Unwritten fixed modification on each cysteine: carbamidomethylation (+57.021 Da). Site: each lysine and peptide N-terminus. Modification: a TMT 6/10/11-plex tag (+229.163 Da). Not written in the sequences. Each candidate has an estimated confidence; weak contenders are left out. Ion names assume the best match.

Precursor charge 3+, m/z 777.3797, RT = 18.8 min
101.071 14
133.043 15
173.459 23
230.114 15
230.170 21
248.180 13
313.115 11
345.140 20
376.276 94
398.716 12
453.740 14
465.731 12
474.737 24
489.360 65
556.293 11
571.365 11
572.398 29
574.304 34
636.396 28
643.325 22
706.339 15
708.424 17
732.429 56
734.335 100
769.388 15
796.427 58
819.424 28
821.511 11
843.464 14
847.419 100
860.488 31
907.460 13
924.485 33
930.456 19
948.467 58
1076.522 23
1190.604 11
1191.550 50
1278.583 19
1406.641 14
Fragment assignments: 376.276 y1 +K, 489.360 y2 +L, 636.396 y3 +M[+15.9949], 796.427 y4 +C, 398.716 y4 2+, 924.485 y5 +Q, 574.304 b4, 734.335 b5 +C, 847.419 b6 +I, 948.467 b7 +T, 1076.522 b8 +Q, 1191.550 b9 +N[+0.9840], 1278.583 b10 +S, 1406.641 b11 +Q, 572.398 y3-CH4SO, 732.429 y4-CH4SO, 860.488 y5-CH4SO, 907.460 y5-NH3, 1190.604 y8-CH4SO, 556.293 b4-H2O, 930.456 b7-H2O, 706.339 a5, 819.424 a6, 230.114 int TQ, 345.140 int TQN[+0.9840], 101.071 immonium Q, 133.043 immonium C(cam), 230.170 cleaved tag
First choice: GEGTCITQN[+0.9840]SQQCM[+15.9949]LK - 95%
Chemical formula: C88[13C]8H162N24[15N]2O34S3
Monoisotopic mass: 2329.1118 Da
Share of listed intensity explained: 84%
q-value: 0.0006
Organism: Homo sapiens

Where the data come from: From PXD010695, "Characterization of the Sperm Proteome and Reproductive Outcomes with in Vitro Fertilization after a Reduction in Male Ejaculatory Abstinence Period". Sample species: Homo sapiens. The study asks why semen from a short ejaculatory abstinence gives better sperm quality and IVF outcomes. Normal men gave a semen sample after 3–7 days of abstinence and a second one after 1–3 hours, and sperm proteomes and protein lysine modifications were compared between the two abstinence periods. Sample details: material: sperm from semen; clinical group: normal. Protease used: trypsin. Setup: Orbitrap Fusion, HCD.